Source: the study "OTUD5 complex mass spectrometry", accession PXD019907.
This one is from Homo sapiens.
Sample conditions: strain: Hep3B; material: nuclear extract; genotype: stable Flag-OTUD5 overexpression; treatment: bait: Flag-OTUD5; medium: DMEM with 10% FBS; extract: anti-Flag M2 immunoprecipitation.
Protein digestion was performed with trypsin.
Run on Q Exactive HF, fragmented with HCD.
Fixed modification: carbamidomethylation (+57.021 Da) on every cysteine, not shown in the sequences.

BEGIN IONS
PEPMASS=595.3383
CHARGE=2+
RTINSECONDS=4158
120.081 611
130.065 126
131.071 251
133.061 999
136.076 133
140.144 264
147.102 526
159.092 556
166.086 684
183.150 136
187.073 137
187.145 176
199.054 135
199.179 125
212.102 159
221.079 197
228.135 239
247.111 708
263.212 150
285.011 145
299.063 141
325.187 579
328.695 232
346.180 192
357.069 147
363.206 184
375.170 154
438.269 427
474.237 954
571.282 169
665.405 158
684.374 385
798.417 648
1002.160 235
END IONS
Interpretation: VM(+15.99)VQPINLIF
Certainty: 0.99
Not ruled out: none
Elemental formula: C56H92N12O14S; Matched intensity: 50%; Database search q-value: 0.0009; From protein: Small nuclear ribonucleoprotein E (SNRPE, P62304); Observed mass: 1188.662 Da; Specificity: one end was not made by the enzyme; Order taken from the database: V1-M2
Labelled peaks:
166.086  y1
247.111  b2
346.180  b3
474.237  b4
571.282  b5
684.374  b6
798.417  b7
325.187  internal VQP
375.170  internal M(+15.99)VQ
438.269  internal VQPI
120.081  immonium F